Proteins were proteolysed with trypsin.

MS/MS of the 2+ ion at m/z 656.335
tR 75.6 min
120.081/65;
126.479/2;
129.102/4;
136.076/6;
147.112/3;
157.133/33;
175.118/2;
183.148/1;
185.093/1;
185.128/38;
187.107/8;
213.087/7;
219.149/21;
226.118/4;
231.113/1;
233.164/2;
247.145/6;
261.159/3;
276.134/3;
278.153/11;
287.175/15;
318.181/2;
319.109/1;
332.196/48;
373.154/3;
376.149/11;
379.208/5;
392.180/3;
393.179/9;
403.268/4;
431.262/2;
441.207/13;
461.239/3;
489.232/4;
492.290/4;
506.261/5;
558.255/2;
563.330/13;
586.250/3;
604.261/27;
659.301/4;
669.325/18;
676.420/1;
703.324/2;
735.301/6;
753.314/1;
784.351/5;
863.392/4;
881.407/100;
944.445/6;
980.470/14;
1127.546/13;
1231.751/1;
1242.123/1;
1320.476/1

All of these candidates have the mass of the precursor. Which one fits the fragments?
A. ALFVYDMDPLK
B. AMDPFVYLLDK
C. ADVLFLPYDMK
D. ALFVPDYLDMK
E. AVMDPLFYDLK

ALFVPDYLDMK, listed as D. Looking at matched b and y ions, we get 8 for A, 1 for B, 3 for C, 13 for D and 1 for E.

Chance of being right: 99%
Annotation:
imm(F): 120.081
y(1)-H2O: 129.102
imm(Y): 136.076
y(1): 147.112
a(2): 157.133
internal PD-CO: 185.093
b(2): 185.128
internal PD: 213.087
internal FV-CO: 219.149
internal LF-CO: 233.164
internal FV: 247.145
internal LF: 261.159
y(2): 278.153
b(3): 332.196
y(3)-NH3: 376.149
internal DYL: 392.180
y(3): 393.179
a(4): 403.268
b(4): 431.262
y(7)++: 441.207
y(4)-NH3: 489.232
y(4): 506.261
internal PDYLD: 604.261
y(5): 669.325
internal PDYLDM: 735.301
y(6): 784.351
y(7)-H2O: 863.392
y(7): 881.407
y(8): 980.470
y(9): 1127.546